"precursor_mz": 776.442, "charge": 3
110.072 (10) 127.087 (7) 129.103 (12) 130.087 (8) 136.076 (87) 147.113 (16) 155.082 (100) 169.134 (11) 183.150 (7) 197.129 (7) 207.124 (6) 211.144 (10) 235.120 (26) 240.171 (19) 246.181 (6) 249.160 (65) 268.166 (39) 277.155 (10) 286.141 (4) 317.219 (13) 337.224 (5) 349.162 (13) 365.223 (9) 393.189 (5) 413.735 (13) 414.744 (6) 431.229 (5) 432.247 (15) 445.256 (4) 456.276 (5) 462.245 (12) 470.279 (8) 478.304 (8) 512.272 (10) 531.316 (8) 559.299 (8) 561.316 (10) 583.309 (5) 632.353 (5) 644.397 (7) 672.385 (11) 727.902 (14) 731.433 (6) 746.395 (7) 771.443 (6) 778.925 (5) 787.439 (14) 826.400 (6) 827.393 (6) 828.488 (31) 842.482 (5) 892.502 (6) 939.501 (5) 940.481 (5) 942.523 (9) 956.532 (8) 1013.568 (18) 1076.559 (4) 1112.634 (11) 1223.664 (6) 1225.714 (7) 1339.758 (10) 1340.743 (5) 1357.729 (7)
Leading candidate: YLPGIPLPHNLVANPSLVDAVK
Posterior probability: 0.99
Elemental formula: C109H175N27O29
Monoisotopic mass: 2326.3049 Da
Bond coverage: 17 of 21
Protein: Glycerol-3-phosphate dehydrogenase [NAD(+)] (NCU00742, Q7SED6)
Residues: 210-231
Organism: Neurospora crassa
Precursor neutral mass: 2326.304 Da
Residues whose order the peaks leave open: Y1-L2, P3-G4, P6-L7, P8-H9
Labelled peaks:
110.072 (10)(H immonium) 127.087 (7)(internal PG-CO) 129.103 (12)(y1-H2O) 130.087 (8)(y1-NH3) 136.076 (87)(Y immonium) 147.113 (16)(y1) 155.082 (100)(internal PG) 169.134 (11)(unassigned) 183.150 (7)(internal LP-CO) 197.129 (7)(unassigned) 207.124 (6)(internal PH-CO) 211.144 (10)(internal LP) 235.120 (26)(internal PH) 240.171 (19)(unassigned) 246.181 (6)(y2) 249.160 (65)(a2) 268.166 (39)(internal LPG) 277.155 (10)(b2) 286.141 (4)(internal VDA) 317.219 (13)(y3) 337.224 (5)(unassigned) 349.162 (13)(internal PHN) 365.223 (9)(unassigned) 393.189 (5)(unassigned) 413.735 (13)(unassigned) 414.744 (6)(y8 2+) 431.229 (5)(b4) 432.247 (15)(y4) 445.256 (4)(internal PLPH) 456.276 (5)(unassigned) 462.245 (12)(internal LPHN) 470.279 (8)(unassigned) 478.304 (8)(internal PGIPL) 512.272 (10)(internal PSLVD) 531.316 (8)(y5) 559.299 (8)(internal PLPHN) 561.316 (10)(internal PHNLV) 583.309 (5)(internal PSLVDA) 632.353 (5)(internal PHNLVA) 644.397 (7)(y6) 672.385 (11)(internal PLPHNL) 727.902 (14)(unassigned) 731.433 (6)(y7) 746.395 (7)(unassigned) 771.443 (6)(unassigned) 778.925 (5)(y15-NH3 2+) 787.439 (14)(y15 2+) 826.400 (6)(unassigned) 827.393 (6)(unassigned) 828.488 (31)(y8) 842.482 (5)(unassigned) 892.502 (6)(y17 2+) 939.501 (5)(unassigned) 940.481 (5)(unassigned) 942.523 (9)(y9) 956.532 (8)(unassigned) 1013.568 (18)(y10) 1076.559 (4)(unassigned) 1112.634 (11)(y11) 1223.664 (6)(unassigned) 1225.714 (7)(y12) 1339.758 (10)(y13) 1340.743 (5)(unassigned) 1357.729 (7)(unassigned)

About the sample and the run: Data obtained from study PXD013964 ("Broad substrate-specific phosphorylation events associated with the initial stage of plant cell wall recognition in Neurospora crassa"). Biological source: Neurospora crassa. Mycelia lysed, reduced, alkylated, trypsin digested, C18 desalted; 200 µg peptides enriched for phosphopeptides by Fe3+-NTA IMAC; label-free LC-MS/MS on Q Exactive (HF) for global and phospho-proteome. Conditions of this sample: strain: FGSC 2489; genotype: wild type; medium: Vogel's salts, pre-grown on 2% sucrose; treatment: cellobiose; dose: 0.5%; time: 2 minute. Digestion: trypsin.